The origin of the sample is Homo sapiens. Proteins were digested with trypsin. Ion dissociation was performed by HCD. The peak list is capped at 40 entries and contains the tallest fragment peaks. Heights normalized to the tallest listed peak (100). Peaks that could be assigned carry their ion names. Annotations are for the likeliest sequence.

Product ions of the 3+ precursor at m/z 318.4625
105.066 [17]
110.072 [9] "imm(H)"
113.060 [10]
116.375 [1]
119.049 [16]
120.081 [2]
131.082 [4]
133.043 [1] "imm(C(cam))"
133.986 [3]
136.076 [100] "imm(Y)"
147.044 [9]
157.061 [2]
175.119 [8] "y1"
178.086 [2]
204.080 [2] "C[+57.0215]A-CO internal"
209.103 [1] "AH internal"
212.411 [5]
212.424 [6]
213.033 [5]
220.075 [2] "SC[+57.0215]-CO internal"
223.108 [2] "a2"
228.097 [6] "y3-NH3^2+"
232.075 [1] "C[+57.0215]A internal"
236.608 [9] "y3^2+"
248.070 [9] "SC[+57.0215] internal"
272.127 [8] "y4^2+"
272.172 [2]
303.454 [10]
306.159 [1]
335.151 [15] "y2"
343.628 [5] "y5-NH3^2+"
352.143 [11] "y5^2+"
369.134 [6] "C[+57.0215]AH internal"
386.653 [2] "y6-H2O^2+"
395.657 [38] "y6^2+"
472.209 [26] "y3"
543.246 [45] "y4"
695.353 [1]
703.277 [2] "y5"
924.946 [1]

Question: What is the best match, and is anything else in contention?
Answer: YSC[+57.0215]AHC[+57.0215]R
Probability correct: 99%
Not ruled out: -

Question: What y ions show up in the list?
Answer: y1, y2, y3, y4, y5 and y6.